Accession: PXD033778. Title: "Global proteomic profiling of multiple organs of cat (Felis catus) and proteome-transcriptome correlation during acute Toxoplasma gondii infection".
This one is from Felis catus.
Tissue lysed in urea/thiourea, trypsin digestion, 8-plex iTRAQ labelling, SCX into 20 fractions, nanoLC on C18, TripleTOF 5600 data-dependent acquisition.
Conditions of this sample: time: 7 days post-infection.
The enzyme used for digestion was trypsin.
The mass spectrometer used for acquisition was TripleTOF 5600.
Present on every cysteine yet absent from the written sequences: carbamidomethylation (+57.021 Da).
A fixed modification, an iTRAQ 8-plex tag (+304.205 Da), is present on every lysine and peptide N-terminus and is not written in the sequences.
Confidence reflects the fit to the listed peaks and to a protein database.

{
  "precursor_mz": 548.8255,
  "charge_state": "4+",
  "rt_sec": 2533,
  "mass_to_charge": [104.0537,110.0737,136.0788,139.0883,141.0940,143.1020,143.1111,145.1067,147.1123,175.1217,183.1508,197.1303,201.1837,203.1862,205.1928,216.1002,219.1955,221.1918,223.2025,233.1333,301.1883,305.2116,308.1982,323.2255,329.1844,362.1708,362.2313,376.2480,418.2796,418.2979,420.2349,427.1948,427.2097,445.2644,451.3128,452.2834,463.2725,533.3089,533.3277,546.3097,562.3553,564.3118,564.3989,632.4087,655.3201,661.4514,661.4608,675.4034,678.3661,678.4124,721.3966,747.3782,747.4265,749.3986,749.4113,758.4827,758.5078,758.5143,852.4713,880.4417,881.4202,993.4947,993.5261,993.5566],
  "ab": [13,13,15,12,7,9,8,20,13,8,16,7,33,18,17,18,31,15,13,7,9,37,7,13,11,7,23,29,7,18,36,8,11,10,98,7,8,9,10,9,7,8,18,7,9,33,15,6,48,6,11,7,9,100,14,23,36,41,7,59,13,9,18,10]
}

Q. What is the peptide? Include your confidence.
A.
1. ASTNAMLISAGLPPLK	99%

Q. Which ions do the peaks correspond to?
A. 451.3128 y1; 880.4417 b6; 678.3661 b4; 305.2116 whole tag; 758.5078 y4; 661.4514 y3; 376.2480 b1; 564.3989 y2; 993.5261 b7; 749.4113 b5; 104.0537 imm. M; 445.2644 b2-H2O; 546.3097 b3-H2O; 463.2725 b2

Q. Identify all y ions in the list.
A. y1, y2, y3 and y4.

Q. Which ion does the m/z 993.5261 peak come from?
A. m/z 993.5261 = b7; the first 7 residues (ASTNAML), charge 1+.